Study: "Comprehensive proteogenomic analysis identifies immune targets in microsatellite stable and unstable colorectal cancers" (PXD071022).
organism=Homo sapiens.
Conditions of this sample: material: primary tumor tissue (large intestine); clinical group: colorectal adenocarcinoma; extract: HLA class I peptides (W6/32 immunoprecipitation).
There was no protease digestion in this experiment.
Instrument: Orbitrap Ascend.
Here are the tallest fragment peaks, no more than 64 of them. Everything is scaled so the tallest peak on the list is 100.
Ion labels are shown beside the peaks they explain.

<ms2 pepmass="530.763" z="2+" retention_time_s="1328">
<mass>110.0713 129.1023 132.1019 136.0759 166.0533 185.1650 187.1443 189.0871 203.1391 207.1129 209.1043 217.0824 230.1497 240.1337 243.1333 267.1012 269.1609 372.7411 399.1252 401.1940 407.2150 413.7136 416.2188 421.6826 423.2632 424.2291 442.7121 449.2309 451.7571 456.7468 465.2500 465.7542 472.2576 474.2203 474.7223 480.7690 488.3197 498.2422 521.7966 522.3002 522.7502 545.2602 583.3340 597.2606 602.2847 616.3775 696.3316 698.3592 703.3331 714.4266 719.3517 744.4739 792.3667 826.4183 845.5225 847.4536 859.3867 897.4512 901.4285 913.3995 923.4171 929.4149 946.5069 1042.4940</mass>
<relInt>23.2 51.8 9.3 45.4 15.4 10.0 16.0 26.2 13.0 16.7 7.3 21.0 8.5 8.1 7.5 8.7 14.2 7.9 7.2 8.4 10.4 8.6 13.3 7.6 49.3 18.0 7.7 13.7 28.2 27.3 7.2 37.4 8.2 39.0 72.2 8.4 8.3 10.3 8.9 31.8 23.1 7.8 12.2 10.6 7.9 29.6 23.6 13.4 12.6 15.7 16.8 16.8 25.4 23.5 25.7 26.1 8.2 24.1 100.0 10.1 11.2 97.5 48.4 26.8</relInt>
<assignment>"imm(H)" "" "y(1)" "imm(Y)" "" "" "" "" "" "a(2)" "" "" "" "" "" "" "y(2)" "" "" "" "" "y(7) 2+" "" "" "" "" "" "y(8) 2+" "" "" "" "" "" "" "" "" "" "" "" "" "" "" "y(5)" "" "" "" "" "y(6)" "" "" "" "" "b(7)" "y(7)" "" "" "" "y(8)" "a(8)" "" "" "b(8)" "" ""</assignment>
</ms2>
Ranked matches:
#1 YAQDRASHL (0.99)
PTMs: none | Cleavages seen: 6 of 8 | Protein: Pleckstrin homology domain-containing family A member 7 (PLEKHA7, Q6IQ23) | Position in protein: 497-505 | Neutral mass: 1059.511 Da